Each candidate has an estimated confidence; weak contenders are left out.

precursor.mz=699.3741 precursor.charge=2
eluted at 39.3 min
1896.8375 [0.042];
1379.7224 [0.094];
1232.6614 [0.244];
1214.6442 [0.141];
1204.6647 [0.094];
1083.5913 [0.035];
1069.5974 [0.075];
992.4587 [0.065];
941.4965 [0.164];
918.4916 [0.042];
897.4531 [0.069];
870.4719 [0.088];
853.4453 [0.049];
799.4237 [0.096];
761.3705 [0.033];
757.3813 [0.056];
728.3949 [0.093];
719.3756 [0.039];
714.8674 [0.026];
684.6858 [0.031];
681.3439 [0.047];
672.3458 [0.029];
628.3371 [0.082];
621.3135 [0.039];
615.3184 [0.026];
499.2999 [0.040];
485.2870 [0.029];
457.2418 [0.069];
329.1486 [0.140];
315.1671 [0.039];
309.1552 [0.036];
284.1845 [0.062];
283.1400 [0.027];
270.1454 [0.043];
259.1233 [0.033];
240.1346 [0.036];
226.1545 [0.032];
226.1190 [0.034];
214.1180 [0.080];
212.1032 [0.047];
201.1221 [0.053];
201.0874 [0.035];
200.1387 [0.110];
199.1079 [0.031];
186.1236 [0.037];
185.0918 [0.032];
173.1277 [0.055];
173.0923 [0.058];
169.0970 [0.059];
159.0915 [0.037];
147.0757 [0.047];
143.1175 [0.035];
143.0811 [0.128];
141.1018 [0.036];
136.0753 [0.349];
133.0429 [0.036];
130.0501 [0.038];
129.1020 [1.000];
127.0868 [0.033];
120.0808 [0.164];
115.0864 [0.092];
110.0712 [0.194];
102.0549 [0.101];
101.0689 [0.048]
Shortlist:
  AAATGKQELAKYF | 99%
Elemental formula: C64H100N16O19
Matched intensity: 42%
Bonds covered: 9 of 12
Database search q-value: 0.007
What each peak is: 329.15 y2; 457.24 y3; 1083.59 y9; 143.08 b2; 214.12 b3; 315.17 b4; 628.34 b7; 757.38 b8; 870.47 b9; 941.50 b10; 1069.60 b11; 1232.66 b12; 853.45 b9-NH3; 1214.64 b12-H2O; 115.09 a2; 186.12 a3; 1204.66 a12; 102.05 imm(E); 120.08 imm(F); 136.08 imm(Y)

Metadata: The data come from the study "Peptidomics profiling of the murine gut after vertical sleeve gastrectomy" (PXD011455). This sample is of Mus musculus origin. Recorded for this sample: extract: 80% acetonitrile supernatant, HLB solid phase extraction, reduced and alkylated peptides. Enzyme field: none; sample not digested. The peptides were measured on Q Exactive.